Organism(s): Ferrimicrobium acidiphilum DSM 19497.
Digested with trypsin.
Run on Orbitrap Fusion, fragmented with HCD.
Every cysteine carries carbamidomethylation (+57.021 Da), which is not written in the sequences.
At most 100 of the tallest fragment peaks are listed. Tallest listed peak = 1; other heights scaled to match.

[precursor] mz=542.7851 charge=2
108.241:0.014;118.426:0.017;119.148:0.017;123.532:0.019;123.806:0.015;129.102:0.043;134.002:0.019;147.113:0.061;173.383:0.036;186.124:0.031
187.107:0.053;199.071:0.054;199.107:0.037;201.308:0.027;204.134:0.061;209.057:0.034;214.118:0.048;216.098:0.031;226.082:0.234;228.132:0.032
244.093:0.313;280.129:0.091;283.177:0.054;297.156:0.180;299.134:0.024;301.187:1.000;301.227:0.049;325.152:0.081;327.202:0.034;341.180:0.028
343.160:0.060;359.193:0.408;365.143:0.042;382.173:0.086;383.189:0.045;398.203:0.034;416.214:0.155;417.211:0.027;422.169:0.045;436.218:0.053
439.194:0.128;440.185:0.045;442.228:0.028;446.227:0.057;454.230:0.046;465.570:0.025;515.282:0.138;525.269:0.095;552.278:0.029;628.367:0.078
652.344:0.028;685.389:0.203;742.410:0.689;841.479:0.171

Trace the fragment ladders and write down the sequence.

Neutral mass 1083.556 Da (precursor m/z 542.7851, 2+).

The y ions, taken from the C-terminus, build up from water plus a proton (19.018):
y1 147.113: +128.095 = K
y2 204.134: +57.021 = G
y3 301.187: +97.053 = P
y4 416.214: +115.027 = D
y5 515.282: +99.068 = V
y6 628.367: +113.085 = L/I
y7 685.389: +57.022 = G
y8 742.410: +57.021 = G
y9 841.479: +99.069 = V
End of the y ladder to MH+: 243.08 = a gap that fits D + Q, or E + N, or G + W (order open)

Starting from a proton (1.007), the b series reads from the N-terminus:
b2 244.093: +243.086 = a gap that fits D + Q, or E + N, or G + W (order open)
b3 343.160: +99.067 = V

These singly charged ions give only part of the sequence: {243.086}VGGLVDPGK. L = Leu or Ile.

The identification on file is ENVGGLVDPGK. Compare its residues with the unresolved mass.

243.086 Da is EN, whose residues add up to 243.086.
The whole peptide comes to 1083.556 Da, against 1083.556 measured.

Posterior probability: 99%
Fragment assignments:
| m/z | ion |
|---|---|
| 129.10 | y1-H2O |
| 147.11 | y1 |
| 186.12 | y2-H2O |
| 187.11 | y2-NH3 |
| 204.13 | y2 |
| 214.12 | internal NV |
| 216.10 | a2 |
| 226.08 | b2-H2O |
| 228.13 | internal GGL |
| 244.09 | b2 |
| 283.18 | y3-H2O |
| 301.19 | y3 |
| 325.15 | b3-H2O |
| 327.20 | internal VGGL |
| 343.16 | b3 |
| 382.17 | b4-H2O |
| 398.20 | y4-H2O |
| 416.21 | y4 |
| 439.19 | b5-H2O |
| 515.28 | y5 |
| 552.28 | b6-H2O |
| 628.37 | y6 |
| 685.39 | y7 |
| 742.41 | y8 |
| 841.48 | y9 |